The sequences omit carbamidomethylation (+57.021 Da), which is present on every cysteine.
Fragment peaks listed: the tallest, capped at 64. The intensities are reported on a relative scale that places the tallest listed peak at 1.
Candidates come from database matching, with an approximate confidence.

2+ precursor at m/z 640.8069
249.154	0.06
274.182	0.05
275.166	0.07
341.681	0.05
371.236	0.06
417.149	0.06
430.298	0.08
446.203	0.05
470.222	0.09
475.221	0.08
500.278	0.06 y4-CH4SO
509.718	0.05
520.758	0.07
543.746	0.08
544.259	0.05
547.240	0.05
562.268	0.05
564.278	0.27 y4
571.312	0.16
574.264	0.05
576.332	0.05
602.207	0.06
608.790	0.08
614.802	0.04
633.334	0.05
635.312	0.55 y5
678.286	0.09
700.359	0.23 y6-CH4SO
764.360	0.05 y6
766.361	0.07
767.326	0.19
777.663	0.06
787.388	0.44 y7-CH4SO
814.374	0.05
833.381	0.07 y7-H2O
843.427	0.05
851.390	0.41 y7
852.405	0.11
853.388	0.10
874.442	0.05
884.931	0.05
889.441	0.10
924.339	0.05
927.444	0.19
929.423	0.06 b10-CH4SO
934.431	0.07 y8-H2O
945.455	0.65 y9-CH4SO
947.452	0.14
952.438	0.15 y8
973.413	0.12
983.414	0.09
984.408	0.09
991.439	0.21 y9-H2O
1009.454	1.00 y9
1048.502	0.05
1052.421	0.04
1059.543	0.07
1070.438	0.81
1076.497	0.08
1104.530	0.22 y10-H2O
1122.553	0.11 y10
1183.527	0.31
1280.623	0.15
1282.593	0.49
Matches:
* SALGTSEAEM(ox)LR, 0.99
Mods: oxidation on M10
Share of listed intensity explained: 47%
Bond coverage: 7 of 11
Source protein: Predicted gene, 57848 (Tsc22d4, Q3U1U6)
Residues: 445-456
Taxon: Mus musculus
Measured neutral mass: 1279.599 Da
Stretches of unproven order: S1-A2, E9-R12

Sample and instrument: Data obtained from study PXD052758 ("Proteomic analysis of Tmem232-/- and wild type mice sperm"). Organism(s): Mus musculus. Sample conditions: material: sperm from caudal epididymis; time: 8 weeks old; multiplexed genotypes: Tmem232 knockout and wild type. Protein digestion was performed with trypsin. The mass spectrometer used for acquisition was timsTOF Pro. Charge deconvolution was applied to those fragments whose charge was readable.